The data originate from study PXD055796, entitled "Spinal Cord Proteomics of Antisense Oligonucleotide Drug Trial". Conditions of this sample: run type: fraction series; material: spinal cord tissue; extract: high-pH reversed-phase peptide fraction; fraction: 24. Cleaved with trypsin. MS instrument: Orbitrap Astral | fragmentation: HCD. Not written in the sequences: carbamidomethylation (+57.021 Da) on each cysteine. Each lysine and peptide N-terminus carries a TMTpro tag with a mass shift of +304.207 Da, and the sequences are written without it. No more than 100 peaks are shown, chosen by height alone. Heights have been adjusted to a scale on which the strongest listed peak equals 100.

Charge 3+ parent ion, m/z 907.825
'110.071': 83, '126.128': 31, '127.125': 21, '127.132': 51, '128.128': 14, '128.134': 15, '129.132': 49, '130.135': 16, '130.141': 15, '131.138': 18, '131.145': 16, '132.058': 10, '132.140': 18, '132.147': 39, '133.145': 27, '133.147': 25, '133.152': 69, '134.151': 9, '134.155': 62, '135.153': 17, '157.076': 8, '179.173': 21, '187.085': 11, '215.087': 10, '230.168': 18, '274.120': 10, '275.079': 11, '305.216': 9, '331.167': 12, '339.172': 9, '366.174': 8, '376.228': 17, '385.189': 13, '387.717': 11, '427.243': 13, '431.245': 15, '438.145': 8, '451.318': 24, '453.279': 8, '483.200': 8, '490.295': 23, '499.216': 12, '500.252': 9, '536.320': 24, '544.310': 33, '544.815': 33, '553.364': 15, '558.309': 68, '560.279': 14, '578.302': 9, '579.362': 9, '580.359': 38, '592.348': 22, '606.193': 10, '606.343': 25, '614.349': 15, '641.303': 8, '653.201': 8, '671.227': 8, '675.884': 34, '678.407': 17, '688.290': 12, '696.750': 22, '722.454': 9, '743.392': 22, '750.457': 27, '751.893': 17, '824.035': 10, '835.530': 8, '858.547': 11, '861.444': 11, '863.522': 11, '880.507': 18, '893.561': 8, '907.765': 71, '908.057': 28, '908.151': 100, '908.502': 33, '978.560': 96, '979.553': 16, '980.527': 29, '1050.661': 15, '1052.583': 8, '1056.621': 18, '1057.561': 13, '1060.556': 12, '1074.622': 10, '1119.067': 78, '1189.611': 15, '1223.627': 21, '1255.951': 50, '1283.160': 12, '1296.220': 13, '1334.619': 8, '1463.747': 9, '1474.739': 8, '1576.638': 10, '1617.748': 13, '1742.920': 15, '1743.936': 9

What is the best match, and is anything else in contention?
1. GQFLIDHICNYYSLLEK | 0.99

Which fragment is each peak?
110.07 is immonium H, 126.13 is tag reporter, 127.13 is tag reporter, 127.13 is tag reporter, 128.13 is tag reporter, 128.13 is tag reporter, 129.13 is tag reporter, 130.14 is tag reporter, 130.14 is tag reporter, 131.14 is tag reporter, 131.15 is tag reporter, 132.14 is tag reporter, 132.15 is tag reporter, 133.15 is tag reporter, 133.15 is tag reporter, 133.15 is tag reporter, 134.15 is tag reporter, 134.16 is tag reporter, 135.15 is tag reporter, 305.22 is tag ion, 366.17 is internal IDH, 438.15 is internal CNY, 451.32 is y1, 490.30 is b2, 558.31 is b7++, 580.36 is y2, 606.34 is b8-NH3++, 722.45 is a4, 743.39 is b10-NH3++, 750.46 is b4, 751.89 is b10++, 835.53 is a5, 863.52 is b5, 893.56 is y5, 978.56 is b6, 1056.62 is y6